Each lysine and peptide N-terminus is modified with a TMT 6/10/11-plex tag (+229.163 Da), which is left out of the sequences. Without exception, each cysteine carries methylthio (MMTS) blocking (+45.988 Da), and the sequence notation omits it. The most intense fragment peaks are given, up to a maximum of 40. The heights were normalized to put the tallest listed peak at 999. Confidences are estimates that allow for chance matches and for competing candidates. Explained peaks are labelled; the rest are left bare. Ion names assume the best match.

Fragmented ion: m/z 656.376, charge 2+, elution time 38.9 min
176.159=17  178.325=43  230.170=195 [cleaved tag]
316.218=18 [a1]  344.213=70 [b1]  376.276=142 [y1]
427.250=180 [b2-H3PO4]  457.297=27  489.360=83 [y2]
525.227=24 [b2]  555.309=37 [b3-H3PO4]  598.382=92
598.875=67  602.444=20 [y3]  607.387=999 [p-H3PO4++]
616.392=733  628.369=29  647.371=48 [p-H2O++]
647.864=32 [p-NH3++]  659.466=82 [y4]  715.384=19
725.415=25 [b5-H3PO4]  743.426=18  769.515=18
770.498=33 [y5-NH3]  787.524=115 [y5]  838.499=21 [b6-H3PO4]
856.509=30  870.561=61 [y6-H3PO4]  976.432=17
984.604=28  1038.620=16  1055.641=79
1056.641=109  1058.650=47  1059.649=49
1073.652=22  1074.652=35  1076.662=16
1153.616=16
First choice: NT(ph)QGILK (99%)
Calculated monoisotopic mass: 1310.7365 Da
Share of listed intensity explained: 59%
Measured neutral mass: 1310.737 Da

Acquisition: Sample from Mus musculus. Recorded for this sample: strain: C57BL/6J; material: quadriceps muscle; extract: TiO2 phosphopeptide enrichment (acetyl-lysine flow-through); sex: male; mixed groups: young, aged, aged + Corylin, pooled reference. Cleavage enzyme: trypsin. The peptides were measured on Orbitrap Fusion Lumos.